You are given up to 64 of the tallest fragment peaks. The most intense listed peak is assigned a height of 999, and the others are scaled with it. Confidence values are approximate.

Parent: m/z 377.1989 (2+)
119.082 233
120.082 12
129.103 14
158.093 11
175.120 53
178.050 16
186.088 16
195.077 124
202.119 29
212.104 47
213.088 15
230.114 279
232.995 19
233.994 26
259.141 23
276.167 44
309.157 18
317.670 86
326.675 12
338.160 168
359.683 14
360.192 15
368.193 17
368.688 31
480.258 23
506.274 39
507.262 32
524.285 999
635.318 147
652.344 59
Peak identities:
immonium F: 120.082
y1-NH3: 158.093
y1: 175.120
a2: 202.119
b2-H2O: 212.104
b2-NH3: 213.088
b2: 230.114
y2-NH3: 259.141
y2: 276.167
y5-H2O(2+): 317.670
y5(2+): 326.675
y3-NH3: 360.192
precursor-H2O(2+): 368.193
precursor-NH3(2+): 368.688
y4-H2O: 506.274
y4-NH3: 507.262
y4: 524.285
y5-NH3: 635.318
y5: 652.344
Match: TQFTTR (confidence 95%)
Modified residues: none
Calculated monoisotopic mass: 752.3817 Da
Precursor mass error: +2.0 ppm
Explained intensity: 74%
Cleavages seen: 4 of 5
From protein: WD repeat-containing protein 20 (WDR20, Q8TBZ3)
Position in protein: 15-20
Order not fixed by the main ion series: F3-T4

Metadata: Biological source: Homo sapiens. The proteins were cleaved with trypsin. Acquired with HCD fragmentation.